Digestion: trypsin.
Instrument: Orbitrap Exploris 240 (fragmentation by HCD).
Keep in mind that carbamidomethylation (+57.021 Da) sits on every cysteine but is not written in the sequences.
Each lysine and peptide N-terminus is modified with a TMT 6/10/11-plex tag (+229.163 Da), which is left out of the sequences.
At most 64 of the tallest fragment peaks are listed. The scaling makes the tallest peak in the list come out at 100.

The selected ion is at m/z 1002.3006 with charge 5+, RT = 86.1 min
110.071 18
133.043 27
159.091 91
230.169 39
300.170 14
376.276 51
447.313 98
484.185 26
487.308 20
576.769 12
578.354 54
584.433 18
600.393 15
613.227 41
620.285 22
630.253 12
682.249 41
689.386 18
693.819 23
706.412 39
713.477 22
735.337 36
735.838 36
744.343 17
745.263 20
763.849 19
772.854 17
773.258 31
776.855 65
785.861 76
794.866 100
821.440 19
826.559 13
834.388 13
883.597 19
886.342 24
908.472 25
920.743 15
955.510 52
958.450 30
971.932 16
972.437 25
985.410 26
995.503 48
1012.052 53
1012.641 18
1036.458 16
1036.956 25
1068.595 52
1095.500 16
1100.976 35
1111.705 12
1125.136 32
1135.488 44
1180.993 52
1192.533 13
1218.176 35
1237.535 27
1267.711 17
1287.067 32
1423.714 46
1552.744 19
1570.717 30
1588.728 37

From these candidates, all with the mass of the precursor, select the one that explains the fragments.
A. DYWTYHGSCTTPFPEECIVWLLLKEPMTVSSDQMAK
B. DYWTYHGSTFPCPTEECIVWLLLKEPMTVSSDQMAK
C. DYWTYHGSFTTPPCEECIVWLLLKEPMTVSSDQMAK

The answer is DYWTYHGSFTTPPCEECIVWLLLKEPMTVSSDQMAK, option C. Matched fragment ions of the b and y series: 25 for A, 26 for B and 29 for C.

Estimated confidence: near certain
Matched peaks: imm. H at 110.071; imm. C(cam) at 133.043; imm. W at 159.091; tag ion at 230.169; int WL at 300.170; y1+ at 376.276; y2+ at 447.313; int PPCE at 484.185; int KE at 487.308; b7++ at 576.769; y3+ at 578.354; int LLK at 584.433; int LKE at 600.393; int PPCEE at 613.227; b8++ at 620.285; y4-NH3+ at 689.386; b9++ at 693.819; y4+ at 706.412; int LLKE at 713.477; b10-H2O++ at 735.337; b10-H2O++ iso1 at 735.838; b10++ at 744.343; int PPCEEC at 773.258; b11-H2O++ at 785.861; b11++ at 794.866; y5+ at 821.440; b12-H2O++ at 834.388; y6+ at 908.472; y13++ at 955.510; b5+ at 958.450; b14++ at 971.932; b14++ iso1 at 972.437; y7+ at 995.503; y14++ at 1012.052; b15++ at 1036.458; b15++ iso1 at 1036.956; y15++ at 1068.595; b6+ at 1095.500; b16++ at 1100.976; y16++ at 1125.136; b17++ at 1180.993; y17++ at 1218.176; b18++ at 1237.535; y18++ at 1267.711; b19++ at 1287.067; y11+ at 1423.714; y12+ at 1552.744; b11-H2O+ at 1570.717; b11+ at 1588.728